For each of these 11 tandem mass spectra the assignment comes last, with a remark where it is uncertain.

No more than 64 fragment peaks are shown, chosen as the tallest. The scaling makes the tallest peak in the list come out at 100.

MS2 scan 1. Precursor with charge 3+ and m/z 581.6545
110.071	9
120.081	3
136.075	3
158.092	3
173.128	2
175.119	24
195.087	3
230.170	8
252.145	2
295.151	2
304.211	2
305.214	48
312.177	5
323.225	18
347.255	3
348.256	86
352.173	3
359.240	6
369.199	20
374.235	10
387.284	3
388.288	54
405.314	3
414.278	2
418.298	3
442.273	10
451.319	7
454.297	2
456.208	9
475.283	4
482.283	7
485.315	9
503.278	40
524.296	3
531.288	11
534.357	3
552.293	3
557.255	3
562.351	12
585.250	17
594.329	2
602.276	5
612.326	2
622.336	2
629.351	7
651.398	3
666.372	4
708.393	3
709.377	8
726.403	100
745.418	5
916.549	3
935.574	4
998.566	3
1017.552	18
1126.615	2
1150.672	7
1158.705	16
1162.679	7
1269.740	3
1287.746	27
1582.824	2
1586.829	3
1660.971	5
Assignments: y1 +R (175.12), y2 +H (312.18), y3 +G (369.20), y4 +L (482.28), y5 +F (629.35), y6 +P (726.40), y7 +K[+304.2071] (1158.71), y8 +E (1287.75), b1 +[+304.2071]-C[+47.9847] (456.21), b2 +E (585.25), b3 +K[+304.2071] (1017.55), y1-NH3 (158.09), y2-NH3 (295.15), y3-NH3 (352.17), y5-NH3 (612.33), y6-NH3 (709.38), y8-H2O (1269.74), b5-H2O++ (622.34), a2 (557.26), internal GH (195.09), internal EK[+304.2071]-CO (534.36), internal PFLGH (552.29), internal EK[+304.2071] (562.35), Imm-H (110.07), Imm-F (120.08), tag ion (305.21)
Sequences that fit:
1. [+304.2071]-C[+47.9847]EK[+304.2071]PFLGHR [low, 40%]

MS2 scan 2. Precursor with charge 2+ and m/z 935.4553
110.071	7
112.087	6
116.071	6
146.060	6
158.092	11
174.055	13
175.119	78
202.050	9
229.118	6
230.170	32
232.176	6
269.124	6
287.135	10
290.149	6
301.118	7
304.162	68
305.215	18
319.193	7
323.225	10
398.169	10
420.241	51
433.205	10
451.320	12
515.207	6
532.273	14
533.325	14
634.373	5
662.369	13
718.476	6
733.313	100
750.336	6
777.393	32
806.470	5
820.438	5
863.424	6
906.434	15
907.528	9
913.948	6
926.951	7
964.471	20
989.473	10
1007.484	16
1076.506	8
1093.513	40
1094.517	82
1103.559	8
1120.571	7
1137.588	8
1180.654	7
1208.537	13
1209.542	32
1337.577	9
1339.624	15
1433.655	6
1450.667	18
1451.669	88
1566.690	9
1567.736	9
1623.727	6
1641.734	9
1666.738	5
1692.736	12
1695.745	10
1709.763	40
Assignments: y1 +R (175.12), y2 +E (304.16), y3 +E (433.21), y4 +V (532.27), y5 +W(diox) (750.34), y6 +L (863.42), y7 +T (964.47), y8 +E (1093.51), y9 +D (1208.54), y10 +E (1337.58), y11 +L (1450.67), b1 +(tmtpro)-D (420.24), b2 +L (533.33), b3 +E (662.37), b4 +D (777.39), b5 +E (906.43), b6 +T (1007.48), b7 +L (1120.57), y1-NH3 (158.09), y2-NH3 (287.14), y5-NH3 (733.31), y11-NH3 (1433.66), b6-H2O (989.47), a3 (634.37), prec-NH3++ (926.95), internal VE (229.12), Imm-R-NH3 (112.09), tag ion (305.22)
Sequences that fit:
1. (tmtpro)-DLEDETLW(diox)VEER [fairly high, 90%]
Mods: a TMTpro tag on the N-terminus and dioxidation on W8 | Elemental formula: C74[13C]7H125N17[15N]2O31 | Calculated monoisotopic mass: 1868.8964 Da | Precursor error: -0.2 ppm | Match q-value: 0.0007

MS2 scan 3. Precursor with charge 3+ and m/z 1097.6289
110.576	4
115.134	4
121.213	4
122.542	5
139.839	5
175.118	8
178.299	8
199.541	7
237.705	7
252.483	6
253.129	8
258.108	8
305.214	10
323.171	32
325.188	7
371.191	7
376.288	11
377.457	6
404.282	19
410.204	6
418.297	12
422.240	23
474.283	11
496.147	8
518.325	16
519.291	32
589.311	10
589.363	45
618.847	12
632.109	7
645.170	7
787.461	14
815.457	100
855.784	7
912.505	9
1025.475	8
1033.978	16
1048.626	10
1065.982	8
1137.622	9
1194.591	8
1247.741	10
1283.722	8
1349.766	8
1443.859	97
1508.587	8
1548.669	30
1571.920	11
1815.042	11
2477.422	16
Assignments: y1 +R (175.12), y9 (1247.74), y11 +PV (1443.86), y12 +Q (1571.92), b1 +(tmtpro)-V (404.28), b2 +N (518.33), b3 +A (589.36), b5 +PE (815.46), b6 +P (912.51), b8 +PQ (1137.62), b10 +VL (1349.77), a1 (376.29), a5 (787.46), internal QE (258.11), internal PPQ (323.17), internal PQV (325.19), internal LQE (371.19), internal PPQV (422.24), tag ion (305.21)
Sequences that fit:
1. (tmtpro)-VNAPEPPQVLQELQPVTVQSGK(tmtpro)PAR [fairly high, 90%]
Mods: a TMTpro tag on the N-terminus and a TMTpro tag on K22 | Elemental formula: C134[13C]14H246N36[15N]4O43 | Calculated monoisotopic mass: 3289.8644 Da | Precursor error: +0.2 ppm | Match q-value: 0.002

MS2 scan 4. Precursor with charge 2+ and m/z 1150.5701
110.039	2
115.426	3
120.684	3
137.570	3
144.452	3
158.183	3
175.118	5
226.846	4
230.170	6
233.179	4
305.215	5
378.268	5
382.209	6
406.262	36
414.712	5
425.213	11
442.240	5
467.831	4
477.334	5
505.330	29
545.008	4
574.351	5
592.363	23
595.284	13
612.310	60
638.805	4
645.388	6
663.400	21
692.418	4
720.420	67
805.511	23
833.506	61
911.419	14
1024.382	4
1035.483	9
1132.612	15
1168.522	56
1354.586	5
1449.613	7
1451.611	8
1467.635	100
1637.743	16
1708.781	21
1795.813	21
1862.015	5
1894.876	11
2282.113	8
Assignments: y1 +R (175.12), y4 +PP(ox)G (442.24), y6 +P(ox)G (612.31), y9 +P(ox)GE (911.42), y12 +P(ox)GS (1168.52), y14 +GE (1354.59), y15 +P(ox) (1467.64), y17 +GI (1637.74), y18 +A (1708.78), y19 +S (1795.81), y20 +V (1894.88), b1 +(tmtpro)-T (406.26), b2 +V (505.33), b3 +S (592.36), b4 +A (663.40), b5 +G (720.42), b6 +I (833.51), b9 +P(ox)GE (1132.61), y4-NH3 (425.21), y6-NH3 (595.28), y15-H2O (1449.61), b3-H2O (574.35), b4-H2O (645.39), a1 (378.27), a2 (477.33), a6 (805.51), tag ion (305.22)
Sequences that fit:
1. (tmtpro)-TVSAGIP(ox)GEP(ox)GSP(ox)GEP(ox)GPP(ox)GR [medium, 70%]

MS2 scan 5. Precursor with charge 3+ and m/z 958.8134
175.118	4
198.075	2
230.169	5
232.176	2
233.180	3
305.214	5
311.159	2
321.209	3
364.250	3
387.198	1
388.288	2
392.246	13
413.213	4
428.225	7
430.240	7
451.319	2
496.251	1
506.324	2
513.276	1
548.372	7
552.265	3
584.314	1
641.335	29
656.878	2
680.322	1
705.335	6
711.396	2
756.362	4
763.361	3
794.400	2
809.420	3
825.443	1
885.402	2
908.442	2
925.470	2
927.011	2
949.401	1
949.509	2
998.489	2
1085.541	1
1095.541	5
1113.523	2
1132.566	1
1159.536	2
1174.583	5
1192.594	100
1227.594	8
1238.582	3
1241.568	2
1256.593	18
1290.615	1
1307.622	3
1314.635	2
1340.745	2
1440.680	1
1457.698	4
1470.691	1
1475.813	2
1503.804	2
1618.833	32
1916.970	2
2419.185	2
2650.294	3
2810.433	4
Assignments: y1 +R (175.12), y4 +PSA (430.24), y7 +GAM(ox) (705.34), y9 +ED (949.40), y11 +PL (1159.54), y12 +P (1256.59), b1 +(tmtpro)-S (392.25), b4 +PW(diox)S (794.40), b5 +N (908.44), b6 +K(tmtpro) (1340.75), b7 +Y (1503.80), b8 +D (1618.83), b13++ (1085.54), y4-NH3 (413.21), y5-CH4SO (513.28), y6-CH4SO (584.31), y7-CH4SO (641.34), y8-CH4SO (756.36), y9-CH4SO (885.40), y10-CH4SO (998.49), y11-CH4SO (1095.54), y12-CH4SO (1192.59), y12-H2O (1238.58), y13-CH4SO (1307.62), y14-CH4SO (1470.69), y19-CH4SO (2419.19), a1 (364.25), a7 (1475.81), internal PPLED (552.27), internal K(tmtpro)YD (711.40), internal NK(tmtpro)YD (825.44), internal PW(diox)SNK(tmtpro) (949.51), tag ion (305.21)
Sequences that fit:
1. (tmtpro)-SPW(diox)SNK(tmtpro)YDPPLEDGAM(ox)PSAR [fairly high, 85%]
Mods: a TMTpro tag on the N-terminus, dioxidation on W3, a TMTpro tag on K6 and oxidation on M16 | Elemental formula: C113[13C]14H194N28[15N]4O41S | Calculated monoisotopic mass: 2873.4151 Da | Precursor error: +1.1 ppm | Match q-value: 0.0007

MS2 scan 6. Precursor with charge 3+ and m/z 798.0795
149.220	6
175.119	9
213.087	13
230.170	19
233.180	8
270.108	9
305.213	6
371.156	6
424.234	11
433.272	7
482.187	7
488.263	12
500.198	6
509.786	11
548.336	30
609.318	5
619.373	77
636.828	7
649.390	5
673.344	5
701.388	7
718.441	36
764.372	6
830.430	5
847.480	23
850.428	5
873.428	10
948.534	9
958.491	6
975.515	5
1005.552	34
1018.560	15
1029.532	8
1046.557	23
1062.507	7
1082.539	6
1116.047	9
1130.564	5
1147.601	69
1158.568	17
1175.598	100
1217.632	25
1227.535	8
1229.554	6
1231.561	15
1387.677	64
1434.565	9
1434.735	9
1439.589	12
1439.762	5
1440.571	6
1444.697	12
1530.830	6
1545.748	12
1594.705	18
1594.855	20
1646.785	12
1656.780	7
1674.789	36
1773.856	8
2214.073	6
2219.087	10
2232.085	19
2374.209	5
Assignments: y2 +D(-h2o)K(tmtpro) (548.34), y3 +A (619.37), y4 +V (718.44), y5 +E (847.48), y6 +T (948.53), y7 +G (1005.55), y9 +PD (1217.63), y9++ (609.32), b1 +(tmtpro)-Q (433.27), b4++ +REE (424.23), b5 +Q (975.52), b5++ (488.26), b6 +A (1046.56), b7 +E (1175.60), b8++ +P (636.83), b9 +D (1387.68), b10 +G (1444.70), b11 +T (1545.75), b12 +E (1674.79), b13 +V (1773.86), b3-NH3 (701.39), b4-NH3 (830.43), b5-NH3 (958.49), b6-NH3 (1029.53), b7-NH3 (1158.57), b11-H2O++ (764.37), b12-H2O (1656.78), a6 (1018.56), a7 (1147.60), a12 (1646.79), internal PD (213.09), internal PDG (270.11), internal PDGT (371.16), internal PDGTE (500.20), tag ion (305.21)
Sequences that fit:
1. (tmtpro)-QREEQAEPDGTEVAD(-h2o)K(tmtpro) [fairly high, 90%]
Mods: a TMTpro tag on the N-terminus, dehydration on D15 and a TMTpro tag on K16 | Elemental formula: C88[13C]14H164N24[15N]4O37 | Calculated monoisotopic mass: 2391.2163 Da | Precursor error: +0.1 ppm | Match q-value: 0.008

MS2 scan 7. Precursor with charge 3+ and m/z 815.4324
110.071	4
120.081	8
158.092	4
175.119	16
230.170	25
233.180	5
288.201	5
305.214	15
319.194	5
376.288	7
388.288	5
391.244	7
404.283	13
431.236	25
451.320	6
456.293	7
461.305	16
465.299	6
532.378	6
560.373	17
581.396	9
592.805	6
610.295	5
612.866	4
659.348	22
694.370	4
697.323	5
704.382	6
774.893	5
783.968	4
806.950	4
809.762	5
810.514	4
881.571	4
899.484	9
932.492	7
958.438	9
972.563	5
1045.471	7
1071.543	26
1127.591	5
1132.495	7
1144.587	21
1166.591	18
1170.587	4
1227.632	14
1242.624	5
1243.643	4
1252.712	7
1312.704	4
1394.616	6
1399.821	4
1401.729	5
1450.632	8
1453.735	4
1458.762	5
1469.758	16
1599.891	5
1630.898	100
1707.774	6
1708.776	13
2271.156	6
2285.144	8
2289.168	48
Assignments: y1 +R (175.12), y6 (610.30), y7 +S (697.32), y10 +GGF (958.44), y11 +S (1045.47), y12 +S (1132.50), y16 (1450.63), y19 +GSL (1707.77), b3 +(tmtpro)-K(tmtpro)GS (881.57), b9 (1399.82), y1-NH3 (158.09), prec-NH3+++ (809.76), Imm-F (120.08), tag ion (305.21)
Sequences that fit:
1. (tmtpro)-K(tmtpro)GSLGGGFSSGGFSGGSFSR [fairly high, 90%]
Mods: a TMTpro tag on the N-terminus and a TMTpro tag on K1 | Elemental formula: C95[13C]14H168N26[15N]4O33 | Calculated monoisotopic mass: 2443.2741 Da | Precursor error: +0.5 ppm | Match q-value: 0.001

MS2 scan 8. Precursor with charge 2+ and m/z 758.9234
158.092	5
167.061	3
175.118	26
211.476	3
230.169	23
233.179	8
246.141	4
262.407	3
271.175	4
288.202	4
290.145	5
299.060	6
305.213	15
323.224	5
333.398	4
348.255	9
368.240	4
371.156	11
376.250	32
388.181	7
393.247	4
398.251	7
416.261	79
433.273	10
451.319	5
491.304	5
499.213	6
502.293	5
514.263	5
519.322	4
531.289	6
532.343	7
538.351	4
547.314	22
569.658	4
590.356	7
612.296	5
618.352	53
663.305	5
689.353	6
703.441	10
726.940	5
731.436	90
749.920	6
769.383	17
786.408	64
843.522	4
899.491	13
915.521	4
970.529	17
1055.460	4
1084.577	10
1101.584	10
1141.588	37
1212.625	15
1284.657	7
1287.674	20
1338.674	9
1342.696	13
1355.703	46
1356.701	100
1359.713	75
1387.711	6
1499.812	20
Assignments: y1 +R (175.12), y2 +I (288.20), y3 +Q (416.26), y4 +D (531.29), y6 +SA (689.35), y7 +P (786.41), y8 +I (899.49), y9 +A (970.53), y10 +N (1084.58), y11 +G (1141.59), b1 +(tmtpro)-A (376.25), b2 +G (433.27), b3 +N (547.31), b4 +A (618.35), b5 +I (731.44), b7 +PS (915.52), b9 +AD (1101.58), y1-NH3 (158.09), y2-NH3 (271.18), y3-H2O (398.25), y4-NH3 (514.26), y7-NH3 (769.38), b10-NH3 (1212.63), a1 (348.26), a3 (519.32), a4 (590.36), a5 (703.44), prec-H2O++ (749.92), internal PSAD (371.16), internal PSADQ (499.21), internal PSADQI (612.30), tag ion (305.21)
Sequences that fit:
1. (tmtpro)-AGNAIPSADQIR [high, 99%]
Mods: a TMTpro tag on the N-terminus | Elemental formula: C58[13C]7H110N18[15N]2O21 | Calculated monoisotopic mass: 1515.8330 Da | Precursor error: -0.5 ppm | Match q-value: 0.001

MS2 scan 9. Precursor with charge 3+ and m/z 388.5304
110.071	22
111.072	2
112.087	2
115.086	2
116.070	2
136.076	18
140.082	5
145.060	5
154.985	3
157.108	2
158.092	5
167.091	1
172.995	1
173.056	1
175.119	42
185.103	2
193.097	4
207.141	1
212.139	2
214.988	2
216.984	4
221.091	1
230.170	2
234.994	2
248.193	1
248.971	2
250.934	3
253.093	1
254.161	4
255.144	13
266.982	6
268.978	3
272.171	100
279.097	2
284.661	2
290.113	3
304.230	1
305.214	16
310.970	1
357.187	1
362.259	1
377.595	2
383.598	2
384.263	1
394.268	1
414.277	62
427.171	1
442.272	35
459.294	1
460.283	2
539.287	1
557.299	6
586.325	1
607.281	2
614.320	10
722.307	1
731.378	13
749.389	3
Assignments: y1 +R (175.12), y2 +P (272.17), y5 +GYD (607.28), y6 +N(deam) (722.31), b1 +(tmtpro)-H (442.27), b2 +N(deam) (557.30), b3 +G (614.32), y1-H2O (157.11), y1-NH3 (158.09), y2-H2O (254.16), y2-NH3 (255.14), b2-H2O (539.29), a1 (414.28), a3 (586.33), internal N(deam)G-CO (145.06), internal N(deam)G (173.06), internal GY-CO (193.10), internal GY (221.09), internal YD (279.10), Imm-H (110.07), Imm-R-NH3 (112.09), Imm-Y (136.08), tag ion (305.21)
Sequences that fit:
1. (tmtpro)-HN(deam)GYDPR [fairly high, 95%]
Mods: a TMTpro tag on the N-terminus and deamidation on N2 | Elemental formula: C44[13C]7H75N13[15N]2O16 | Calculated monoisotopic mass: 1162.5692 Da | Precursor error: +0.2 ppm | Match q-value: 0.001

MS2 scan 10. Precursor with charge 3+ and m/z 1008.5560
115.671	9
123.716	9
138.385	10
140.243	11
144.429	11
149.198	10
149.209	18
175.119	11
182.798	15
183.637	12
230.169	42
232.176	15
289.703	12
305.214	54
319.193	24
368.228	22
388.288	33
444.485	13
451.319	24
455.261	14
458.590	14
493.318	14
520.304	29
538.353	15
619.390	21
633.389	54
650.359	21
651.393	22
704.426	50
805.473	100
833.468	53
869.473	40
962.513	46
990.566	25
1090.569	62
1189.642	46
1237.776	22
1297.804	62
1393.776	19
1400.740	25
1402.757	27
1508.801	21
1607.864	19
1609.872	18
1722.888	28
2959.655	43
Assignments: y1 +K(tmtpro) (451.32), y2 +S (538.35), y5 +PSM(ox) (869.47), y6++ +K(tmtpro) (651.39), b2 +(tmtpro)-QS (520.30), b3 +L (633.39), b4 +A (704.43), b5 +E (833.47), b6 +E (962.51), b7 +Q (1090.57), b8 +V (1189.64), b11 +TAF (1508.80), b12 +V (1607.86), b13 +N(deam) (1722.89), y6-CH4SO (1237.78), y6-CH4SO++ (619.39), a5 (805.47), tag ion (305.21)
Sequences that fit:
1. (tmtpro)-QSLAEEQVTAFVN(deam)K(tmtpro)PSM(ox)SK(tmtpro) [fairly high, 90%]
Mods: a TMTpro tag on the N-terminus, deamidation on N13, a TMTpro tag on K14, oxidation on M17 and a TMTpro tag on K19 | Elemental formula: C114[13C]21H222N26[15N]6O42S | Calculated monoisotopic mass: 3022.6467 Da | Precursor error: -0.2 ppm

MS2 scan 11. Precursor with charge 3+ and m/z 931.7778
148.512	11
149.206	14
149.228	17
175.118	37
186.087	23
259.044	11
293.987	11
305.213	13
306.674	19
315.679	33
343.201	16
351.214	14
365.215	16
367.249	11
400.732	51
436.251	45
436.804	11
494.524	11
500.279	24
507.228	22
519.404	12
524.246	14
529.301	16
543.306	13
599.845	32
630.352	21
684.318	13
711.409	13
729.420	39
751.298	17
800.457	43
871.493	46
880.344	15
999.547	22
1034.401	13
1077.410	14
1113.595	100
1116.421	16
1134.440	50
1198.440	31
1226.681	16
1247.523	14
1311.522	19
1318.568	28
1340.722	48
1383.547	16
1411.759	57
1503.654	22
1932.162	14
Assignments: y1 +R (175.12), y3 +NW(diox) (507.23), y5 +ED (751.30), y6 +E (880.34), y9 +GNM(ox) (1198.44), y10 +L (1311.52), b2 +(tmtpro)-SH (529.30), b3 +T (630.35), b3++ (315.68), b4 +V (729.42), b4++ (365.22), b5 +A (800.46), b5++ (400.73), b6 +A (871.49), b6++ (436.25), b7 +Q (999.55), b7++ (500.28), b9 +GG (1113.60), b10 +I (1226.68), b11 +N (1340.72), b12 +A (1411.76), y9-CH4SO (1134.44), y10-CH4SO (1247.52), y11-CH4SO (1318.57), b3-H2O++ (306.67), b4-H2O (711.41), internal QG (186.09), tag ion (305.21)
Sequences that fit:
1. (tmtpro)-SHTVAAQGGINAALGNM(ox)EEDNW(diox)R [fairly high, 90%]
Mods: a TMTpro tag on the N-terminus, oxidation on M17 and dioxidation on W22 | Elemental formula: C109[13C]7H182N34[15N]2O42S | Calculated monoisotopic mass: 2792.3109 Da | Precursor error: +0.3 ppm | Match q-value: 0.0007

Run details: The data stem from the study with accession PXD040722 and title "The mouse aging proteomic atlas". In terms of species, the sample is from Mus musculus. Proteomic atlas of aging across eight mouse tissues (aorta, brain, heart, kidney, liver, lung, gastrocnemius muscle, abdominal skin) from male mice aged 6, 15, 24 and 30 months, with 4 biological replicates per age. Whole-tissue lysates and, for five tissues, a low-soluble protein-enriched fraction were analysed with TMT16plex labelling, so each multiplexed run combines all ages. Digestion was done with trypsin. Instrument: Orbitrap Fusion Lumos.